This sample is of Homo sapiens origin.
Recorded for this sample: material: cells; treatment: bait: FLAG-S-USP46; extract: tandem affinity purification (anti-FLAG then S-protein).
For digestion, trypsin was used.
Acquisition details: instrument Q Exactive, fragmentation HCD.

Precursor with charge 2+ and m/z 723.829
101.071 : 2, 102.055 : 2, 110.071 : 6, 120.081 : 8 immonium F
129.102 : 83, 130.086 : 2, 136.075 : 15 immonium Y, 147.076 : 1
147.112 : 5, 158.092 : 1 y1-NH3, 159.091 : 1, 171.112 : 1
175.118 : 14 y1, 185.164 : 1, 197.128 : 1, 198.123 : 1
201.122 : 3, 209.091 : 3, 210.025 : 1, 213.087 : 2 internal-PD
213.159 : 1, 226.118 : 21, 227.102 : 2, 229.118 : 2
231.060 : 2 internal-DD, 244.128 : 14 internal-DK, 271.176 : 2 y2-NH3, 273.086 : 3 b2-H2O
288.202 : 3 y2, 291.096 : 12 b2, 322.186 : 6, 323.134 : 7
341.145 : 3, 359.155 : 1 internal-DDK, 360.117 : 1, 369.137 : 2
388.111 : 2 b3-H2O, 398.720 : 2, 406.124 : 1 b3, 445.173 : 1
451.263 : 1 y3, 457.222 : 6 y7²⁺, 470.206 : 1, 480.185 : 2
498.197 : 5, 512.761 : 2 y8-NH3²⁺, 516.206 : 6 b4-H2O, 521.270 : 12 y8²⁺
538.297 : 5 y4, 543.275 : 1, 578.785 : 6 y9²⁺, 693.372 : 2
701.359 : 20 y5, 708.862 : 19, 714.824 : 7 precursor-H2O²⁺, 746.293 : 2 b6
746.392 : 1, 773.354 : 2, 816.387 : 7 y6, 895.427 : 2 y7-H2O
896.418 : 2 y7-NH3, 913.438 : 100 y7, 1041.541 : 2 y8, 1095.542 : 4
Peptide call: (fo)-FDDKPDYSYLR
Certainty: 85%
Elemental formula: C66H91N15O22 | Theoretical neutral mass: 1445.6463 Da | Backbone bonds with an ion: 9 of 10 | Neutral mass: 1445.643 Da